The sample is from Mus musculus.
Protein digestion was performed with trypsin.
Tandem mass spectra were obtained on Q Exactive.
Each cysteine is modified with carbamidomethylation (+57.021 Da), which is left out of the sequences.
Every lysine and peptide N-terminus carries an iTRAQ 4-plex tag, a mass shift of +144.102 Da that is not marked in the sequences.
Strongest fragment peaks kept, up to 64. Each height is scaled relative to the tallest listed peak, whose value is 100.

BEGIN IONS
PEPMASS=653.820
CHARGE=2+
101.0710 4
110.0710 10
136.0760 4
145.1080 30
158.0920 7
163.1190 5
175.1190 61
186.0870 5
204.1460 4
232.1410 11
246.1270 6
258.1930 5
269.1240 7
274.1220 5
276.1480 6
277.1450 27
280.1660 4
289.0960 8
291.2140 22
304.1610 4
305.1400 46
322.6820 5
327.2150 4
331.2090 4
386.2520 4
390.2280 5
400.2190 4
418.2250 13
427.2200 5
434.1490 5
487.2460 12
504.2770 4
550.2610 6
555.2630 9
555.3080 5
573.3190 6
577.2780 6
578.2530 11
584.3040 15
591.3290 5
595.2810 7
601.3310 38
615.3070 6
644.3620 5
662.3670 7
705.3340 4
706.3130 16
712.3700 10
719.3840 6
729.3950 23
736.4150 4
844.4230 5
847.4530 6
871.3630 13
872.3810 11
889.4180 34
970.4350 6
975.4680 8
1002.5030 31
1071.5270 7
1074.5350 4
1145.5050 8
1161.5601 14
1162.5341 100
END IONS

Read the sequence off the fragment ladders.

The precursor has m/z 653.820 and charge 2+, which gives a neutral mass of 1305.625 Da.

Reading the y ions from the C-terminus, with water plus a proton (19.018) as the start:
y1 175.1190: +156.1012 = R
y2 304.1610: +129.0420 = E
y4 504.2770: +200.1160 = a gap that could be L/I + S, or T + V
y5 601.3310: +97.0540 = P
y6 729.3950: +128.0640 = Q
y7 889.4180: +160.0230 = C(+57.02)
y8 1002.5030: +113.0850 = L/I
Delta mass, final y ion to intact peptide (MH+): 304.13 = C(+57.02) with the terminal +144.10

b series, read from the N-terminus, starting from a proton (1.007):
b1 305.1400: +304.1327 = C(+57.02) with the terminal +144.10
b2 418.2250: +113.0850 = L/I
b3 578.2530: +160.0280 = C(+57.02)
b4 706.3130: +128.0600 = Q

From these steps alone: CLCQP<gap 200.1160>ER. Mass does not tell L from I, so L stands for either.

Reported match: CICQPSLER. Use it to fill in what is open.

- SL: calculated 200.116, observed 200.1160
Peptide mass: 1305.629 Da (calculated).

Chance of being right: 99%
Assigned peaks:
- 175.1190: y1+
- 305.1400: b1+
- 601.3310: y5+
- 889.4180: y7+
- 1002.5030: y8+
- 145.1080: intact tag
- 277.1450: a1+
- 729.3950: y6+
- 706.3130: b4+
- 584.3040: y5-NH3+
- 418.2250: b2+
- 487.2460: y4-NH3+
- 872.3810: b6-H2O+
- 578.2530: b3+
- 289.0960: internal CQ
- 158.0920: y1-NH3+
- 550.2610: a3+
- 246.1270: internal IC-CO
- 390.2280: a2+
- 274.1220: internal IC
- 427.2200: internal PSLE
- 101.0710: Q immonium
- 504.2770: y4+
- 304.1610: y2+